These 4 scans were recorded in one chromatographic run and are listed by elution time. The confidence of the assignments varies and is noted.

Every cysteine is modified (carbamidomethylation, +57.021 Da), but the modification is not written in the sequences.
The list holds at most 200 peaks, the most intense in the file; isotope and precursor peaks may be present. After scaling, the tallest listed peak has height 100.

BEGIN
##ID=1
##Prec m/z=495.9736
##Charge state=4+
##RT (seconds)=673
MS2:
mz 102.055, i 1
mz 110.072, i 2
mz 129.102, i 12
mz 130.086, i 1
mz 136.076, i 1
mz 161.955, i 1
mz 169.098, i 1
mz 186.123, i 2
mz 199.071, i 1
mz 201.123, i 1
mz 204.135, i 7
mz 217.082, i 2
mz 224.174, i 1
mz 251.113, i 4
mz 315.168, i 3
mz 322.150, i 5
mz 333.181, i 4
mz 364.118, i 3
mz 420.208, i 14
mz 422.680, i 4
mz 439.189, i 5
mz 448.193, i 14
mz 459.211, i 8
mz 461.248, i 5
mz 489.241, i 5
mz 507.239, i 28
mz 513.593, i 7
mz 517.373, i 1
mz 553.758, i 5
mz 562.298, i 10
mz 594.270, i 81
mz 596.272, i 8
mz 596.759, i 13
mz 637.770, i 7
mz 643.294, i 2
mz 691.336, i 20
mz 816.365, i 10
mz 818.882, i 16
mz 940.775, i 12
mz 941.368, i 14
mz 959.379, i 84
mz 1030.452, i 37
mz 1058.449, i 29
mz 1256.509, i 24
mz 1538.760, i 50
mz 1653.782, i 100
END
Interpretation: [Acetyl]-AHAHHTM[Oxidation]DVESLSSSEGK [99%]
PTMs: acetylation on the N-terminus and oxidation on M7
Explained intensity: 58%
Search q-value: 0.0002
Measured neutral mass: 1979.865 Da
Order taken from the database: A1-H2, T6-M7, E10-S11, G17-K18
Matched peaks: 102.06 immonium E, 110.07 immonium H, 129.10 y1-H2O, 130.09 y1-NH3, 186.12 y2-H2O, 199.07 internal ES-H2O, 201.12 internal SL, 204.14 y2, 217.08 internal ES, 251.11 b2, 315.17 y3-H2O, 322.15 b3, 333.18 y3, 364.12 internal TM[Oxidation]D, 420.21 y4, 422.68 b7++, 459.21 b4, 507.24 y5, 594.27 y6, 596.27 b5, 637.77 b11++, 941.37 b8-H2O, 959.38 b8, 1030.45 a9, 1058.45 b9, 1256.51 b11-H2O

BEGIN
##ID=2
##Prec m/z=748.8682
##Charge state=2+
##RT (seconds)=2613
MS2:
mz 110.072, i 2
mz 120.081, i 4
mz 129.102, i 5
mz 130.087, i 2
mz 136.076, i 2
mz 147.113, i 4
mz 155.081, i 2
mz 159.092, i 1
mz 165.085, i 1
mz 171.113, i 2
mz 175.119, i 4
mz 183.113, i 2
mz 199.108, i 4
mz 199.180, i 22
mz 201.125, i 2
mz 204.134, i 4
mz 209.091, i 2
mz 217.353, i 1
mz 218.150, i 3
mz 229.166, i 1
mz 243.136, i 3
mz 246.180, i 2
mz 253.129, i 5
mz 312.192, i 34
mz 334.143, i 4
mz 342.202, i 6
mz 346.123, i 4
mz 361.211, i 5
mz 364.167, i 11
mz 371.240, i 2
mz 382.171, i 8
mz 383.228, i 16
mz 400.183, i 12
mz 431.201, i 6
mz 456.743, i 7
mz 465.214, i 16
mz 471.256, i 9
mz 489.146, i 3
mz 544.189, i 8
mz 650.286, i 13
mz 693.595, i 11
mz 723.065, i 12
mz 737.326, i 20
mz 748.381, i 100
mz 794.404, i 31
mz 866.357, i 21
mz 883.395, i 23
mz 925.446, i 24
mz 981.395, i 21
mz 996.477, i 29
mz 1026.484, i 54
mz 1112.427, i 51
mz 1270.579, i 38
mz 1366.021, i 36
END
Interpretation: LIDETMASFQDVK [99%]
PTMs: none
Explained intensity: 30%
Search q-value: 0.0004
Measured neutral mass: 1495.722 Da
Order taken from the database: A7-Q10
Matched peaks: 120.08 immonium F, 129.10 y1-H2O, 130.09 y1-NH3, 147.11 y1, 199.18 a2, 246.18 y2, 342.20 b3, 346.12 internal DET, 361.21 y3, 471.26 y4-H2O, 794.40 y7, 925.45 y8, 1026.48 y9, 1270.58 y11

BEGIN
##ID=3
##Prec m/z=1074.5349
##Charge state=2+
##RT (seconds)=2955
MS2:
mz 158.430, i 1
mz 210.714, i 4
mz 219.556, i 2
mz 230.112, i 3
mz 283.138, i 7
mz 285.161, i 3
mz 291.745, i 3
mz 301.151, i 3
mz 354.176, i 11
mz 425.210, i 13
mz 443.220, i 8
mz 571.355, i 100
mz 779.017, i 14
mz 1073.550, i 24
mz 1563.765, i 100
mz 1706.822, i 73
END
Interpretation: AASAAAAAGTEYLNEADPSVLR [60%] or none of these [40%]
Measured neutral mass: 2147.055 Da
Matched peaks: 230.11 b3, 283.14 b4-H2O, 301.15 b4, 354.18 b5-H2O, 425.21 b6-H2O, 443.22 b6, 571.36 y5, 1563.77 y14

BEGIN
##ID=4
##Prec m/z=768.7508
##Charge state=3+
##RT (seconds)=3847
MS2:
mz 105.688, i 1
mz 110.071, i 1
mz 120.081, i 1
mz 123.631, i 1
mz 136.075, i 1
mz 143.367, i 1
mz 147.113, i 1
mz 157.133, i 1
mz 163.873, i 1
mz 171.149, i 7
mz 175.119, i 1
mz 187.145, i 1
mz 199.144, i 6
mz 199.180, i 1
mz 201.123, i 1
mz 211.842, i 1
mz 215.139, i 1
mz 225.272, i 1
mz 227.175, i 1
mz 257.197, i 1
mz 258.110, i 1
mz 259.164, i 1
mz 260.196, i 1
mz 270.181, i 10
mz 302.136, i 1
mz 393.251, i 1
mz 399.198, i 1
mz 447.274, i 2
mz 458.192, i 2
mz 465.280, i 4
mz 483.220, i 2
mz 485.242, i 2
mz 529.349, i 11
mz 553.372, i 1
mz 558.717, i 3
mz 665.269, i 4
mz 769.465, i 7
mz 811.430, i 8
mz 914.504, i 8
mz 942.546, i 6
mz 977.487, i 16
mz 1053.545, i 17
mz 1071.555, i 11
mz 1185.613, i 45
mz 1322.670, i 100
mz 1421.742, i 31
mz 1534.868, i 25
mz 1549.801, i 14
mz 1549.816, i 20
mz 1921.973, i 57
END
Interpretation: VVAISDVAGAVHNEQGLDIGALR [90%]
PTMs: none
Explained intensity: 73%
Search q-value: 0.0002
Measured neutral mass: 2303.231 Da
Order taken from the database: S5-A8, G9-A10, Q15-D18, I19-L22
Matched peaks: 110.07 immonium H, 171.15 a2, 175.12 y1, 199.14 b2, 201.12 internal IS, 270.18 b3, 302.14 internal SDV, 529.35 y5, 942.55 y9, 1053.55 y21++, 1071.56 y10, 1185.61 y11, 1322.67 y12, 1421.74 y13, 1549.80 y15, 1921.97 y19

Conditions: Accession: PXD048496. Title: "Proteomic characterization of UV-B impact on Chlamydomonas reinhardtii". Species of origin: Chlamydomonas reinhardtii. Experimental condition: material: cells, membrane-enriched pellet; treatment: UV-B; time: 16 h; medium: High Salt Medium. The peptides result from digestion with trypsin. MS/MS acquired on Q Exactive HF.